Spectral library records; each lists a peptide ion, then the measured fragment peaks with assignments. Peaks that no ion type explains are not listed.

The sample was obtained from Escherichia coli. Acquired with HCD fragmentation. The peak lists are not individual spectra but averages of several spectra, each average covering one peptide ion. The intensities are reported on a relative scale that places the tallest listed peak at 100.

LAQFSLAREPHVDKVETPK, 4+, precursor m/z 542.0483
[157.133, 100] (a2),[185.128, 45] (b2),[226.154, 19] (y2-H2O)
[244.165, 51] (y2),[345.214, 18] (y3),[458.260, 12] (y8^2+)
[557.304, 34] (b10^2+),[575.316, 32] (y10^2+),[618.335, 16] (y16^3+)
[661.019, 11] (y17^3+),[684.698, 18] (y18^3+),[701.419, 12] (y6)
[816.440, 25] (y7),[853.465, 17] (y15^2+),[915.514, 16] (y8)
[926.999, 16] (y16^2+)
Assignment confidence: 99%

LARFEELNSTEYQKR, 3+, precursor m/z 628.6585
[136.076, 37] (Imm-Y),[157.134, 10] (a2),[175.120, 39] (y1)
[303.215, 10] (y2),[341.230, 7] (b3),[353.188, 9] (y5-H2O^2+)
[362.195, 7] (y5^2+),[373.697, 12] (b6^2+),[412.720, 14] (y6^2+)
[431.275, 16] (y3),[456.236, 20] (y7^2+),[487.260, 9] (b8^2+)
[513.253, 13] (y8^2+),[521.773, 8] (b9-H2O^2+),[530.777, 8] (b9^2+)
[572.294, 9] (b10-H2O^2+),[594.339, 56] (y4),[617.337, 27] (b5)
[622.660, 12] (prec-H2O^3+),[622.989, 35] (prec-NH3^3+),[705.371, 8] (y5-H2O)
[718.390, 14] (a6),[723.382, 58] (y5),[746.386, 100] (b6)
[824.430, 43] (y6),[831.474, 9] (a7),[859.471, 52] (b7)
[911.462, 44] (y7),[973.515, 33] (b8),[1008.480, 10] (y8-NH3)
[1025.506, 27] (y8),[1060.549, 11] (b9)
Assignment confidence: 99%